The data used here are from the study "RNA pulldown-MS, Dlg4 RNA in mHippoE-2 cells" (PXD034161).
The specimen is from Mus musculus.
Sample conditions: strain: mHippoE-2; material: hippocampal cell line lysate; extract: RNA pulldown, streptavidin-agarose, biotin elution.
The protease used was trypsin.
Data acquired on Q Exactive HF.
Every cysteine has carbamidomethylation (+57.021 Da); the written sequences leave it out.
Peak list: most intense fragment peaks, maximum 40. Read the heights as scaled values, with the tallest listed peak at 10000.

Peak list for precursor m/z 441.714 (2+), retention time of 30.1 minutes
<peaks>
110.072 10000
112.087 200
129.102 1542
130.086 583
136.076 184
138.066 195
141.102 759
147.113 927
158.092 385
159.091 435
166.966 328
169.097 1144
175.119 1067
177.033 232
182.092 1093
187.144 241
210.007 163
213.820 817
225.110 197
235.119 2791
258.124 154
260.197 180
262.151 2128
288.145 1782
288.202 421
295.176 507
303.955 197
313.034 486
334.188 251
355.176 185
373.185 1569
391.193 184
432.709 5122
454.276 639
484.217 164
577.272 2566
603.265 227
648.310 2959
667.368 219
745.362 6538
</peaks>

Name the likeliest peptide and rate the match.
HPAWESR
Probability: 0.99

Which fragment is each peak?
110.072 (imm. H) | 112.087 (imm. R-NH3) | 141.102 (int. PA-CO) | 158.092 (y1-NH3+) | 159.091 (imm. W) | 169.097 (int. PA) | 175.119 (y1+) | 235.119 (b2+) | 258.124 (int. AW) | 262.151 (y2+) | 288.145 (b3-H2O+) | 355.176 (int. PAW) | 373.185 (y6++) | 391.193 (y3+) | 432.709 (p-H2O++) | 484.217 (int. PAWE) | 577.272 (y4+) | 603.265 (b5-H2O+) | 648.310 (y5+) | 745.362 (y6+)

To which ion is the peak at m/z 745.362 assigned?
The m/z 745.362 peak is y6+, meaning the last 6 residues (PAWESR), charge 1+.

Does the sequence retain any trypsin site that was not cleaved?
Zero missed sites.